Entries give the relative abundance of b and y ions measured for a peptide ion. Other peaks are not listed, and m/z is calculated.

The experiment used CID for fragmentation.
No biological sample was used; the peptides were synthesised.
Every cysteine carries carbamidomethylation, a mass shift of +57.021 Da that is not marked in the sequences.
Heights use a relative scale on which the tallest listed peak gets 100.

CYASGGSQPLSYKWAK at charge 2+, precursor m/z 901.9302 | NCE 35
324.101 7 b2+
395.138 23 b3+
404.229 15 y3+
482.170 5 b4+
532.324 12 y4+
539.192 1 b5+
596.213 3 b6+
604.327 1 y10++
661.349 3 y12++
683.245 4 b7+
695.388 16 y5+
700.319 5 b13++
704.865 25 y13++
740.383 31 y14++
782.420 30 y6+
793.359 21 b14++
811.304 16 b8+
828.877 12 b15++
992.556 100 y8+
1021.441 8 b10+
1108.473 4 b11+
1120.615 7 y9+
1207.647 11 y10+
1264.668 15 y11+
1271.536 5 b12+
1321.690 23 y12+
1399.631 8 b13+
1408.722 19 y13+
1479.759 13 y14+
1585.710 6 b14+
1656.748 4 b15+

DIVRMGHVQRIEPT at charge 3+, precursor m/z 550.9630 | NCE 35
217.118 10 y2+
229.118 2 b2+
308.168 1 b5++
308.177 1 y5++
328.187 1 b3+
346.161 1 y3+
372.206 1 y6++
405.208 23 b7++
421.740 3 y7++
454.742 5 b8++
459.245 1 y4+
484.288 1 b4+
490.270 2 y8++
518.771 3 b9++
518.780 3 y9++
584.301 1 y10++
596.822 8 b10++
615.328 3 b5+
615.346 3 y5+
653.364 10 b11++
662.351 4 y11++
672.350 4 b6+
711.885 30 y12++
717.885 100 b12++
743.405 16 y6+
766.412 1 b13++
768.427 1 y13++
809.409 11 b7+
842.473 10 y7+
908.477 1 b8+
979.532 1 y8+
1036.536 1 b9+
1036.553 1 y9+
1167.594 1 y10+

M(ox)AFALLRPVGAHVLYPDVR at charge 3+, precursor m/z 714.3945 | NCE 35
219.080 1 b2+
274.187 29 y2+
325.169 1 y5++
366.148 3 b3+
389.214 1 y3+
410.231 1 b7++
431.245 1 y7++
437.185 1 b4+
486.267 4 y4+
499.775 4 y8++
508.292 1 b9++
535.293 2 y9++
550.269 3 b5+
563.804 4 y10++
572.321 4 b11++
613.338 4 y11++
640.850 30 b12++
649.330 10 y5+
663.353 4 b6+
690.384 32 b13++
739.915 3 y13++
746.927 25 b14++
762.414 19 y6+
796.457 12 y14++
819.455 4 b7+
828.458 20 b15++
852.999 6 y15++
861.483 9 y7+
888.518 11 y16++
916.507 4 b8+
934.498 100 b17++
962.052 6 y17++
984.032 3 b18++
997.570 3 y18++
998.542 5 y8+
1015.576 1 b9+
1069.579 1 y9+
1072.597 1 b10+
1126.600 1 y10+
1143.634 5 b11+
1225.669 1 y11+
1280.693 1 b12+
1322.722 1 y12+

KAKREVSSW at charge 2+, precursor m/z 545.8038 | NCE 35
200.139 1 b2+
205.097 60 y1+
292.129 59 y2+
307.193 1 b5++
328.234 1 b3+
379.161 1 y3+
382.190 2 y6++
400.243 17 b7++
443.759 83 b8++
446.238 3 y7++
478.230 2 y4+
484.335 3 b4+
607.272 2 y5+
613.378 2 b5+
712.446 1 b6+
763.373 1 y6+
799.478 67 b7+
886.510 100 b8+
891.468 2 y7+
962.505 1 y8+

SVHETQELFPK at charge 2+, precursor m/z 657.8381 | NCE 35
187.108 1 b2+
244.166 10 y2+
324.167 5 b3+
381.213 1 y6++
391.234 8 y3+
406.183 1 b7++
453.209 6 b4+
462.725 1 b8++
496.258 1 y8++
504.318 4 y4+
536.259 1 b9++
554.257 2 b5+
564.788 100 y9++
614.322 3 y10++
633.361 3 y5+
682.315 1 b6+
761.419 4 y6+
811.358 4 b7+
862.467 14 y7+
924.442 11 b8+
991.509 15 y8+
1071.510 19 b9+
1128.568 4 y9+
1168.563 1 b10+

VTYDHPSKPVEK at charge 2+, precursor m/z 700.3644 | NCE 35
344.205 4 y6++
392.732 9 y7++
461.261 26 y8++
472.277 50 y4+
479.214 8 b4+
518.775 4 y9++
562.790 2 b10++
600.306 15 y10++
600.372 15 y5+
616.273 61 b5+
627.312 37 b11++
650.830 21 y11++
687.404 21 y6+
713.325 2 b6+
784.456 100 y7+
800.357 5 b7+
921.515 30 y8+
928.452 35 b8+
1036.542 7 y9+
1124.573 18 b10+
1253.616 5 b11+

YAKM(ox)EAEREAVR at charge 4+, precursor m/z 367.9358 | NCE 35
173.116 1 y3++
175.119 2 y1+
182.105 1 b3++
235.108 15 b2+
255.623 2 b4++
274.187 2 y2+
277.487 3 y7+++
315.688 5 y5++
320.144 5 b5++
345.224 6 y3+
355.663 10 b6++
375.506 1 b9+++
380.209 49 y6++
399.185 2 b10+++
412.212 100 y10+++
415.728 30 y7++
420.184 1 b7++
432.208 1 b11+++
474.267 2 y4+
480.249 15 y8++
498.234 1 b8++
553.767 10 y9++
562.756 1 b9++
598.274 1 b10++
630.368 1 y5+
639.281 1 b5+
710.318 1 b6+
830.448 1 y7+

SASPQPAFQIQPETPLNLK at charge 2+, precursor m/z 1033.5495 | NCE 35
343.161 1 b4+
374.240 1 y3+
471.220 2 b5+
487.324 1 y4+
520.293 1 y9++
568.273 1 b6+
576.835 1 y10++
584.377 10 y5+
639.310 1 b7+
640.864 1 y11++
685.424 7 y6+
714.398 1 y12++
749.917 1 y13++
786.378 4 b8+
798.443 8 y14++
814.467 1 y7+
911.520 100 y8+
914.437 4 b9+
990.033 1 y18++
1027.521 1 b10+
1039.578 2 y9+
1152.662 7 y10+
1155.579 21 b11+
1252.632 1 b12+
1280.721 10 y11+
1381.675 3 b13+
1427.789 5 y12+
1482.722 6 b14+
1498.826 1 y13+
1579.775 1 b15+
1595.879 19 y14+
1692.859 1 b16+
1723.938 1 y15+
1806.902 1 b17+
1820.990 1 y16+
1908.023 1 y17+
1919.986 1 b18+

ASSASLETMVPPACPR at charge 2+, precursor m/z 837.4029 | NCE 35
246.108 1 b3+
272.172 1 y2+
317.146 1 b4+
404.178 1 b5+
432.202 5 y3+
503.239 1 y4+
517.262 1 b6+
579.276 1 y10++
600.292 2 y5+
646.304 2 b7+
679.334 2 y12++
697.345 100 y6+
714.852 3 y13++
747.352 1 b8+
758.368 2 y14++
796.413 17 y7+
878.392 8 b9+
927.454 3 y8+
977.461 40 b10+
1028.502 4 y9+
1074.514 2 b11+
1157.544 2 y10+
1171.566 1 b12+
1242.604 4 b13+
1270.628 1 y11+
1357.660 1 y12+
1402.634 2 b14+
1428.697 1 y13+
1499.687 1 b15+
1515.729 1 y14+

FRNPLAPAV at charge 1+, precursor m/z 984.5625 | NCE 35
286.176 14 y3+
304.177 27 b2+
357.213 21 y4+
418.220 92 b3+
470.297 14 y5+
515.273 8 b4+
567.350 37 y6+
628.357 37 b5+
681.393 3 y7+
699.394 100 b6+
796.446 7 b7+
837.494 11 y8+
867.484 28 b8+

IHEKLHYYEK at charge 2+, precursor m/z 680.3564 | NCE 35
251.150 26 b2+
276.155 4 y2+
311.190 3 b5++
380.193 25 b3+
439.219 20 y3+
461.251 3 b7++
490.764 2 y7++
508.288 14 b4+
542.782 3 b8++
555.285 9 y8++
602.282 30 y4+
607.304 41 b9++
621.372 22 b5+
623.814 100 y9++
739.341 28 y5+
758.431 22 b6+
852.425 30 y6+
921.494 23 b7+
980.520 34 y7+
1084.557 14 b8+
1109.563 80 y8+
1213.600 16 b9+
1246.621 1 y9+

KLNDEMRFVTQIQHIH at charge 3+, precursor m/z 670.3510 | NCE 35
236.132 1 b4++
242.186 1 b2+
269.161 3 y2+
324.185 1 y5++
356.229 1 b3+
366.173 1 b6++
388.214 1 y6++
406.220 3 y3+
438.738 1 y7++
444.224 1 b7++
471.256 7 b4+
488.272 1 y8++
534.278 2 y4+
561.806 1 y9++
567.292 5 b9++
600.299 3 b5+
617.816 2 b10++
639.857 2 y10++
647.362 5 y5+
681.845 3 b11++
705.377 11 y11++
731.339 1 b6+
738.387 3 b12++
769.898 16 y12++
775.421 1 y6+
802.417 17 b13++
827.412 6 y13++
870.946 45 b14++
876.469 10 y7+
884.433 34 y14++
887.440 1 b7+
927.488 100 b15++
940.975 44 y15++
975.537 1 y8+
1034.509 1 b8+
1122.605 1 y9+
1133.577 2 b9+
1234.625 1 b10+
1278.707 1 y10+
1362.683 1 b11+
1475.767 1 b12+
1603.826 1 b13+